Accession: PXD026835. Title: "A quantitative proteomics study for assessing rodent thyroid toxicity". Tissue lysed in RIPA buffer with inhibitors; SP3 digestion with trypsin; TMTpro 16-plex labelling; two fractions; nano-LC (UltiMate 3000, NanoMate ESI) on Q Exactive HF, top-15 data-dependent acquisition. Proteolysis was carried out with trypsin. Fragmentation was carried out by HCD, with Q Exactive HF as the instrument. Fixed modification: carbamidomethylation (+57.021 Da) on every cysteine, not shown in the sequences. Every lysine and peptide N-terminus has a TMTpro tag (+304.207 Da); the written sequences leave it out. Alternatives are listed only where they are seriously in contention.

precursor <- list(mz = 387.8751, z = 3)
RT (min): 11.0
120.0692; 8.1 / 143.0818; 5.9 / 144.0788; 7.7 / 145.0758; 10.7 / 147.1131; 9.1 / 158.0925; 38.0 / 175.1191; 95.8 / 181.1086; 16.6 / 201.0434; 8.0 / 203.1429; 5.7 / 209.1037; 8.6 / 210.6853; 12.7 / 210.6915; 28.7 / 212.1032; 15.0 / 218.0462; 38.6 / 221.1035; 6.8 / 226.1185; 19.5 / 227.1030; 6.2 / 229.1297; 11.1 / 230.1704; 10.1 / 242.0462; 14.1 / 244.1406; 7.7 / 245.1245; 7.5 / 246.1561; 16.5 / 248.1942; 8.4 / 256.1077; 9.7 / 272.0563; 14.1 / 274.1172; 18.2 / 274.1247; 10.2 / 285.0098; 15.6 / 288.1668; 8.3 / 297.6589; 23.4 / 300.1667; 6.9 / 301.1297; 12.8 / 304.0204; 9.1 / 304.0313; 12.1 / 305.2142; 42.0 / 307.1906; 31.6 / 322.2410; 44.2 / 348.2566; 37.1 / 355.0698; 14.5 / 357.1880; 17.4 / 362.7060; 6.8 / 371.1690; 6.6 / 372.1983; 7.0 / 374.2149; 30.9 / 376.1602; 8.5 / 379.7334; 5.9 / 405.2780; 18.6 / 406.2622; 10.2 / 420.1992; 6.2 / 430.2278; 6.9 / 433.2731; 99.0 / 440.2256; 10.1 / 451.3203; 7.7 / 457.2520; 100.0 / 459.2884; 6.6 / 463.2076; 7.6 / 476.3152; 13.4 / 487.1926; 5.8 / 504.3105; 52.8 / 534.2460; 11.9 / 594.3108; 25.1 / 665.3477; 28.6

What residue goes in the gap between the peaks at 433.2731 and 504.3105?
The separation is 71.0374, consistent with alanine (A) at residue mass 71.0371.

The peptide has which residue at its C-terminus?
R (arginine).

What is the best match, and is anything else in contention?
QAHM[+15.9949]QAR (very high)

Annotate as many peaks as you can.
- 158.09: y1-NH3
- 175.12: y1
- 229.13: y2-NH3
- 246.16: y2
- 305.21: cleaved tag
- 357.19: y3-NH3
- 374.21: y3
- 405.28: a1
- 433.27: b1
- 457.25: y4-CH4SO
- 476.32: a2
- 504.31: b2
- 594.31: y5-CH4SO
- 665.35: y6-CH4SO

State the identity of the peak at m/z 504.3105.
The m/z 504.3105 peak is b2, meaning the first 2 residues (QA), charge 1+.

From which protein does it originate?
Dipeptidyl peptidase 3 (Dpp3, O55096), residues 566 to 572; it is shared, with other genes numbering 2.